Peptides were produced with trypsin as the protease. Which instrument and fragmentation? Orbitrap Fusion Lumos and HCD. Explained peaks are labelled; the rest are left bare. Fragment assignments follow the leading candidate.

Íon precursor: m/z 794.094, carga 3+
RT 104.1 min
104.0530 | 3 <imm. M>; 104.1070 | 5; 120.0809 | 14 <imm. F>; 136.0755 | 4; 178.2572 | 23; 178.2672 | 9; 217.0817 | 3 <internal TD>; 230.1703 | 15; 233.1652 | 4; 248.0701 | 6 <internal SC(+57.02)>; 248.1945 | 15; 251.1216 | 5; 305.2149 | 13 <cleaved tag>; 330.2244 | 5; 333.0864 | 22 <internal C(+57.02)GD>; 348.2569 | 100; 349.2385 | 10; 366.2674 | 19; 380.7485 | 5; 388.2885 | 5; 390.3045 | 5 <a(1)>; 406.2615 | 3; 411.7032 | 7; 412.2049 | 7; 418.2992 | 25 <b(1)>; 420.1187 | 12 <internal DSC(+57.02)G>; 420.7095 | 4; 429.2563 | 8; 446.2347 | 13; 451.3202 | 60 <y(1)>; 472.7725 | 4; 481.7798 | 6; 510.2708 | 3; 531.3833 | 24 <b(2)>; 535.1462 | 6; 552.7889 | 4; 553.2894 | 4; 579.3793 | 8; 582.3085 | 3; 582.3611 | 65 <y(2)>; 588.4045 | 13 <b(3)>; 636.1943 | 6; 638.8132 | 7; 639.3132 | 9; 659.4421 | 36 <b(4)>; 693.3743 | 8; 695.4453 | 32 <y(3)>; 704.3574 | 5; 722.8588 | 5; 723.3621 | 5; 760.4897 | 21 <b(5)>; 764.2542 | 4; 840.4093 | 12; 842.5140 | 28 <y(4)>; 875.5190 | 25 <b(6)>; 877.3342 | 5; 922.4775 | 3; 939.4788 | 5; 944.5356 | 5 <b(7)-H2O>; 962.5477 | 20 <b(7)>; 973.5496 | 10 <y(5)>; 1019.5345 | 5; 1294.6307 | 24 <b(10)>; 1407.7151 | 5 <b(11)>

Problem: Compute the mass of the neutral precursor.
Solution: The calculation (m/z − 1.00728) × 3 returns 2379.260 Da.

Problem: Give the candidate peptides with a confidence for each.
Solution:
- (+304.21)-IIGATDSC(+57.02)GDLMFLMK(+304.21) | 0.99

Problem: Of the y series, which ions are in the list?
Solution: y1, y2, y3, y4 and y5.